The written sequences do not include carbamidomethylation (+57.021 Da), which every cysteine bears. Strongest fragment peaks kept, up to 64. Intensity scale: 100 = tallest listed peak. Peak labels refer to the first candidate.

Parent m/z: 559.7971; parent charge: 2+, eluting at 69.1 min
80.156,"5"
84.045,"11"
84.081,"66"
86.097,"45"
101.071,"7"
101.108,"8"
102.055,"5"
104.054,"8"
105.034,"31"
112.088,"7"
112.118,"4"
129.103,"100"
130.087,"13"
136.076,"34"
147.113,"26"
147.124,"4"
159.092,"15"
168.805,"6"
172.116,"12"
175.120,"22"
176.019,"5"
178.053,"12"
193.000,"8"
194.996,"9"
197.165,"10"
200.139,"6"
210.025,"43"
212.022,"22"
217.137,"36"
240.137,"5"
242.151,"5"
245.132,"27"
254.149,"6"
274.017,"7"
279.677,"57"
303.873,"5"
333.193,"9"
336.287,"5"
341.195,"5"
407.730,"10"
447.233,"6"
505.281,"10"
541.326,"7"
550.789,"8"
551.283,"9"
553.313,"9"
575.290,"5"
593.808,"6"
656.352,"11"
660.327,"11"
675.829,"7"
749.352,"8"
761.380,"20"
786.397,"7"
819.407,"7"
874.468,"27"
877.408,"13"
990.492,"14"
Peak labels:
147.113: y1
333.193: y2
505.281: y4
749.352: y6
877.408: y7
990.492: y8
786.397: b7
129.103: y1-H2O
130.087: y1-NH3
101.108: a1
550.789: precursor-H2O²⁺
551.283: precursor-NH3²⁺
84.045: imm(E-H2O)
84.081: imm(K-NH3)
86.097: imm(L/I)
101.071: imm(Q)
102.055: imm(E)
159.092: imm(W)
Peptide: KLQEDATWK
Confidence: 99%
Molecular formula: C50H79N13O16; Calculated mass: 1117.5768 Da; Precursor mass error: +2.6 ppm; Bonds covered: 6 of 8; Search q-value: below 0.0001; Observed mass: 1117.580 Da; Order taken from the database: E4-D5, A6-T7

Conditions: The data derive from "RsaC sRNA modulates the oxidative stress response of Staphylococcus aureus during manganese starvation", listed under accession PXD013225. Material from Staphylococcus aureus was analysed. The sample: material: cytoplasmic proteins; method: label-free nanoLC-MS/MS. The peptides result from digestion with trypsin.